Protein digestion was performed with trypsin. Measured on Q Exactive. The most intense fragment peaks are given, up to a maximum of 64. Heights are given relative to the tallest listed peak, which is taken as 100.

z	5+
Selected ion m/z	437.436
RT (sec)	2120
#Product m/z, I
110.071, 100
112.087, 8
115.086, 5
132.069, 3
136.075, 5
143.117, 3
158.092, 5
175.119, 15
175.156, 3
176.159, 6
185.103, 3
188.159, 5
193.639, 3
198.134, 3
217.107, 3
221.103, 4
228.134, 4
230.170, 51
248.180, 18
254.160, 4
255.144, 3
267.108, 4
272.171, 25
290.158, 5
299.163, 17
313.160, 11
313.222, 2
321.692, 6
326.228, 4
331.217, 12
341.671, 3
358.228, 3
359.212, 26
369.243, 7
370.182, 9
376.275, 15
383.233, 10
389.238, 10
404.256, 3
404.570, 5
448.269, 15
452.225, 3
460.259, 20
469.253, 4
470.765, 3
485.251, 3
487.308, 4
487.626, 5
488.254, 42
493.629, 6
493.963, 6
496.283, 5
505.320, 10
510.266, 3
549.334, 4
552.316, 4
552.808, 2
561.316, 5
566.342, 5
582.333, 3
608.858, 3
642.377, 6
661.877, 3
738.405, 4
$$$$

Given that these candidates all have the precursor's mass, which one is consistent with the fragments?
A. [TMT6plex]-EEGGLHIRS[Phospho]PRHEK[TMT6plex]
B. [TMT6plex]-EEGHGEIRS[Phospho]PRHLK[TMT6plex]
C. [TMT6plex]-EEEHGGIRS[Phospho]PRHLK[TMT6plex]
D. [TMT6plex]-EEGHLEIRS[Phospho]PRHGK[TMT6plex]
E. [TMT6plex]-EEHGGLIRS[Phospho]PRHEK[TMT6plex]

Result: E, [TMT6plex]-EEHGGLIRS[Phospho]PRHEK[TMT6plex].

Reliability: 99%
Assigned peaks:
- 110.071: immonium H
- 112.087: immonium R-17
- 228.134: internal GGL
- 230.170: tag ion
- 254.160: internal PR
- 267.108: internal EH
- 313.160: b3^2
- 321.692: y3^2
- 331.217: a1
- 341.671: b4^2
- 359.212: b1
- 370.182: b5^2
- 376.275: y1
- 448.269: y5^2
- 460.259: a2
- 487.308: y2-18
- 488.254: b2
- 505.320: y2
- 552.316: b8-18^2
- 552.808: b8-17^2
- 561.316: b8^2
- 642.377: y3